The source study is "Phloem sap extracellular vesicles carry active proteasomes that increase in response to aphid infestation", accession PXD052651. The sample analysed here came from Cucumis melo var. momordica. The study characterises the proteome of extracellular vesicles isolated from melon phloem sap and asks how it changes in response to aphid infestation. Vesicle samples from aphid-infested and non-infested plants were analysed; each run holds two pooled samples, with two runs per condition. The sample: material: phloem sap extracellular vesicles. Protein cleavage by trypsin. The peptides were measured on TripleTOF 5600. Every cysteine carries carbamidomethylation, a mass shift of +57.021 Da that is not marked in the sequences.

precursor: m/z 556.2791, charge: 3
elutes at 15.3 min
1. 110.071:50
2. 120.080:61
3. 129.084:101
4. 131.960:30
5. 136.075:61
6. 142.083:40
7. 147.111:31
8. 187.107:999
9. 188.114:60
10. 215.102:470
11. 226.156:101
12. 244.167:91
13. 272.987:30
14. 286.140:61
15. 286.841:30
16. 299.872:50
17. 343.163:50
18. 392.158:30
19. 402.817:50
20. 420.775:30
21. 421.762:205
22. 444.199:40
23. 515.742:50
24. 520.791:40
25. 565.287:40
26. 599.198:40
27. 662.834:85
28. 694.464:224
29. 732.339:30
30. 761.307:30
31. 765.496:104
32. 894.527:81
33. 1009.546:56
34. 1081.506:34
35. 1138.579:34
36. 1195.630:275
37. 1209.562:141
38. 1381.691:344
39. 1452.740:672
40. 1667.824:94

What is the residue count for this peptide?
Number of residues: 16.

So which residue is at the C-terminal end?
K = lysine.

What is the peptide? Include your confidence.
1. DVAGEGEDEAPKPKPK | very high

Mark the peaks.
y1 147.111; a2 187.107; b2 215.102; y2-18 226.156; y2 244.167; b3 286.140; b4 343.163; y12^2+ 662.834; y6 694.464; y7 765.496; y8 894.527; y11 1195.630; y13 1381.691; y14 1452.740

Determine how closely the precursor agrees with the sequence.
Theoretical m/z = 556.2809, thus error = -3.3 ppm.